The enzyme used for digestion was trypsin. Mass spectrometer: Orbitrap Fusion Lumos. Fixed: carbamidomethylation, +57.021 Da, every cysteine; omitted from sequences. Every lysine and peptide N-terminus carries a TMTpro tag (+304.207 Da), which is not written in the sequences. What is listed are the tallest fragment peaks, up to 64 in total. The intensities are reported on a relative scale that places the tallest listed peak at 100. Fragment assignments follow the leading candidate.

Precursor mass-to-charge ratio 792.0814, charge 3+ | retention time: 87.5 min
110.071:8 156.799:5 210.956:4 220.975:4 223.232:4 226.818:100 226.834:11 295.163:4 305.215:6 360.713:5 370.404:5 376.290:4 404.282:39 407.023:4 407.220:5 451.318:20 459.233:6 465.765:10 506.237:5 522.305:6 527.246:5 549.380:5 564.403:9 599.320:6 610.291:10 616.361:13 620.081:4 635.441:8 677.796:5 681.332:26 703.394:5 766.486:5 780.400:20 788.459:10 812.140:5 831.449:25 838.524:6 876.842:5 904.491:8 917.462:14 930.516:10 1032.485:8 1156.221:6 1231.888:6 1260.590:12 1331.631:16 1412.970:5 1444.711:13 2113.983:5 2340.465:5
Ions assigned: 610.291 -> y_5+, 681.332 -> y_6+ +A, 780.400 -> y_7+ +V, 917.462 -> y_8+ +H, 459.233 -> y_8++, 1032.485 -> y_9+ +D, 1260.590 -> y_11+ +DL, 1331.631 -> y_12+ +A, 1444.711 -> y_13+ +L, 404.282 -> b_1+ +V, 616.361 -> b_3+ +PD, 703.394 -> b_4+ +S, 831.449 -> b_5+ +Q, 930.516 -> b_6+ +V, 506.237 -> y_4-NH3+, 376.290 -> a_1+, 527.246 -> internal PDSQV, 110.071 -> H immonium, 305.215 -> tag ion
Candidate sequences:
1. VPDSQVLADLDHVASW[+3.9949]ASR: 85%
Modified residues: oxidation to kynurenine on W16 | Theoretical neutral mass: 2373.2249 Da | Precursor mass error: -1.1 ppm | Matched intensity: 46% | Backbone bonds with an ion: 12 of 18 | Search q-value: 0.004